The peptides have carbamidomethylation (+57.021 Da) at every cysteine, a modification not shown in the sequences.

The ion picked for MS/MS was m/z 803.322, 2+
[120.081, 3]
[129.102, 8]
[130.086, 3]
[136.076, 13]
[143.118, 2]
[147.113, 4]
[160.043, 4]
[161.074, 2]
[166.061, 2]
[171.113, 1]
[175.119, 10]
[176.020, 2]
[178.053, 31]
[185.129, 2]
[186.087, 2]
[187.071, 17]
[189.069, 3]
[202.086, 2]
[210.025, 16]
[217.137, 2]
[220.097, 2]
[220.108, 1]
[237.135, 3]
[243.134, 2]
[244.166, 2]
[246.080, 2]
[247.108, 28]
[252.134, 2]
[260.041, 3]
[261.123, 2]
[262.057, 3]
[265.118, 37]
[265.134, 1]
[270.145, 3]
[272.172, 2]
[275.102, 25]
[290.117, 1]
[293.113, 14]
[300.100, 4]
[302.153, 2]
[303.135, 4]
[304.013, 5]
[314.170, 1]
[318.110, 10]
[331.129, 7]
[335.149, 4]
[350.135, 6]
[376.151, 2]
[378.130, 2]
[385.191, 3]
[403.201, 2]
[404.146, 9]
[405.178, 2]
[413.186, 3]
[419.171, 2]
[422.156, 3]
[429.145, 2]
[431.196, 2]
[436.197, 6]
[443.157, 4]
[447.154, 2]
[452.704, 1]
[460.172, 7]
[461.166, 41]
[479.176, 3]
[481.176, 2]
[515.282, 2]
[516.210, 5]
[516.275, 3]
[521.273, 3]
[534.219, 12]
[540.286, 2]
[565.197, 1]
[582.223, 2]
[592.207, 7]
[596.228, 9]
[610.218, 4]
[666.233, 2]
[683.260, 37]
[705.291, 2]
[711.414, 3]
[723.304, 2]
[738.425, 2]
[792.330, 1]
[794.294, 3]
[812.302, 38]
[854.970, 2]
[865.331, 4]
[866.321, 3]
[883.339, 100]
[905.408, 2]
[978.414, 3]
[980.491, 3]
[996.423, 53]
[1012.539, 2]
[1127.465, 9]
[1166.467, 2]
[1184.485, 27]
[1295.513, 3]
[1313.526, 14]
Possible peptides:
#1 EYEGMIAESCTCR (near certain)
Modifications: only the fixed ones | Elemental formula: C63H100N18O25S3 | Matched intensity: 71% | Bonds covered: 11 of 12 | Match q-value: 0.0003 | Protein match: Bone morphogenetic protein 15 (BMP15, O95972) | Precursor neutral mass: 1604.629 Da | Residues the ladder does not order: E1-Y2
Identified fragments: imm. Y at 136.076; int GM-CO at 161.074; y1+ at 175.119; int IA at 185.129; int EG at 187.071; int GM at 189.069; a2+ at 265.118; b2-H2O+ at 275.102; b2+ at 293.113; int EGM-H2O at 300.100; int GMI at 302.153; int IAE at 314.170; int EGM at 318.110; y2+ at 335.149; int YEG at 350.135; b3-H2O+ at 404.146; y3-NH3+ at 419.171; b3+ at 422.156; int EGMI at 431.196; y3+ at 436.197; b4-H2O+ at 461.166; b4+ at 479.176; int YEGM at 481.176; a5+ at 582.223; b5-H2O+ at 592.207; y4+ at 596.228; b5+ at 610.218; y5-NH3+ at 666.233; y5+ at 683.260; b6-H2O+ at 705.291; b6+ at 723.304; y6-H2O+ at 794.294; y6+ at 812.302; y7-H2O+ at 865.331; y7-NH3+ at 866.321; y7+ at 883.339; y8-H2O+ at 978.414; y8+ at 996.423; y9+ at 1127.465; y10-H2O+ at 1166.467; y10+ at 1184.485; y11-H2O+ at 1295.513; y11+ at 1313.526

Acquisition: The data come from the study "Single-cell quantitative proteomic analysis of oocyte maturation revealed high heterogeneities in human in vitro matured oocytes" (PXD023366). The sample derives from Homo sapiens. Sample conditions: material: oocyte (single cell); time: metaphase II; treatment: in vivo maturation. The protease used was trypsin. Instrument: Q Exactive HF, HCD.